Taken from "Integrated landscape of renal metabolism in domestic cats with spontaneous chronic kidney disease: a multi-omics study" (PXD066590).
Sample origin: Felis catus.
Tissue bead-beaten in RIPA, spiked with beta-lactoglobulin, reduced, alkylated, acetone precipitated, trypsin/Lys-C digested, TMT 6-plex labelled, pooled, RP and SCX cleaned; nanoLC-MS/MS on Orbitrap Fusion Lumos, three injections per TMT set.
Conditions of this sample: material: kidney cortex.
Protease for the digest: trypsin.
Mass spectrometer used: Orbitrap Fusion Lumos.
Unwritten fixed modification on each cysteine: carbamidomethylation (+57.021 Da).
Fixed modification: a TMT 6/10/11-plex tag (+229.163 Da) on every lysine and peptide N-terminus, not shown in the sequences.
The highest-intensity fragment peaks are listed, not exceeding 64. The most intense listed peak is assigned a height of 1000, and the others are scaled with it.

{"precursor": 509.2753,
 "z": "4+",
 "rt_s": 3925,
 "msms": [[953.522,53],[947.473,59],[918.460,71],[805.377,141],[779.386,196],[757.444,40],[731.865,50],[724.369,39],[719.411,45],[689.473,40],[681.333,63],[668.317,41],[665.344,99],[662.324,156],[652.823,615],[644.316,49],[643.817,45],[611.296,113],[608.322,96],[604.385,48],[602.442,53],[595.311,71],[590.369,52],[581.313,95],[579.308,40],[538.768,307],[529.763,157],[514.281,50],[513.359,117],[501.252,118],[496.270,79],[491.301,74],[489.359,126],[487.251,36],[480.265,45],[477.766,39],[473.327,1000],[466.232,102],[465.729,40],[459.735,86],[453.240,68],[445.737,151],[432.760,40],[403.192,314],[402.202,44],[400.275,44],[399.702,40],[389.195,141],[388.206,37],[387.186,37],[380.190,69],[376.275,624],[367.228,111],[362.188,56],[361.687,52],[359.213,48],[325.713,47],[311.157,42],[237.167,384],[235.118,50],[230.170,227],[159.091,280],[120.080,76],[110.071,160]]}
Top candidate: EHN[Deamidated]GHITGIDWAPK [0.99]
Molecular formula: C86[13C]8H142N22[15N]2O26; Calculated monoisotopic mass: 2033.0736 Da; Precursor error: -0.7 ppm; Matched intensity: 63%; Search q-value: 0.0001; Precursor neutral mass: 2033.072 Da; Stretches of unproven order: T7-G8, W11-A12
Peak labels: y1 (376.275) | y2 (473.327) | y2(2+) (237.167) | b1 (359.213) | b2 (496.270) | b3 (611.296) | b4 (668.317) | b5 (805.377) | b5(2+) (403.192) | b6 (918.460) | b6(2+) (459.735) | b8(2+) (538.768) | b9(2+) (595.311) | b10(2+) (652.823) | b7-H2O(2+) (501.252) | b8-H2O(2+) (529.763) | b10-H2O(2+) (643.817) | b10-NH3(2+) (644.316) | int TGID (387.186) | Imm-H (110.071) | Imm-W (159.091) | intact tag (230.170)